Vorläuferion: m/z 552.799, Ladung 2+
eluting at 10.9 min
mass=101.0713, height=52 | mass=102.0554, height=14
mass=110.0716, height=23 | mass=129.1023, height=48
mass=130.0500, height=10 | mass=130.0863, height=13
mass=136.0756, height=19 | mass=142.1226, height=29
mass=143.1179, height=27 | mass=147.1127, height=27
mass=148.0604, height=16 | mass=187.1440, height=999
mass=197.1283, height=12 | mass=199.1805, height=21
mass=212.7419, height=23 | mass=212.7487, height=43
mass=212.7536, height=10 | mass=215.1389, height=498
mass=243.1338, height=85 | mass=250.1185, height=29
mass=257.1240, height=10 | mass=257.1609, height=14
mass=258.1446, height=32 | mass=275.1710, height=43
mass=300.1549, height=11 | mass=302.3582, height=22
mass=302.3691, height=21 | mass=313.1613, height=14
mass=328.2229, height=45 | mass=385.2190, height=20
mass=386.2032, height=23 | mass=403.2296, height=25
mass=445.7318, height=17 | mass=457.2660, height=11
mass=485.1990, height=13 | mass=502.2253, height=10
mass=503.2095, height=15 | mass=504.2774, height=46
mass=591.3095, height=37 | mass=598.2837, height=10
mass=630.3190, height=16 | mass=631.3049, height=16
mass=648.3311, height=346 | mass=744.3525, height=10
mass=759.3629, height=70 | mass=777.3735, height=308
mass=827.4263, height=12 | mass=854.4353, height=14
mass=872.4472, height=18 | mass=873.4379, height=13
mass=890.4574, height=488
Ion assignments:
m/z 147.1127: y1
m/z 275.1710: y2
m/z 403.2296: y3
m/z 504.2774: y4
m/z 591.3095: y5
m/z 648.3311: y6
m/z 777.3735: y7
m/z 890.4574: y8
m/z 445.7318: y8^2
m/z 215.1389: b2
m/z 328.2229: b3
m/z 457.2660: b4
m/z 129.1023: y1-18
m/z 130.0863: y1-17
m/z 257.1609: y2-18
m/z 258.1446: y2-17
m/z 385.2190: y3-18
m/z 386.2032: y3-17
m/z 630.3190: y6-18
m/z 631.3049: y6-17
m/z 759.3629: y7-18
m/z 872.4472: y8-18
m/z 873.4379: y8-17
m/z 197.1283: b2-18
m/z 187.1440: a2
m/z 243.1338: IE internal
m/z 257.1240: QQ internal
m/z 300.1549: IEG internal
m/z 101.0713: immonium Q
m/z 102.0554: immonium E
Interpretation: TIIEGSTQQK
Confidence: very high, 99%
Modifications: none | Chemical formula: C46H81N13O18 | Monoisotopic mass: 1103.5823 Da | Backbone bonds with an ion: 8 of 9 | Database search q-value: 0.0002 | Precursor neutral mass: 1103.583 Da | Order taken from the database: T1-I2

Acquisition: Organism: Legionella pneumophila. Sucrose gradient membrane fractionation into 12 fractions, optional 8 M urea extraction, SDS-PAGE, in-gel trypsin/chymotrypsin digestion; Easy-nLC 1200 reversed phase 57 or 87 min gradient, Q Exactive HF data-dependent HCD. The proteins underwent trypsin digestion. The technique used to fragment the peptides was HCD.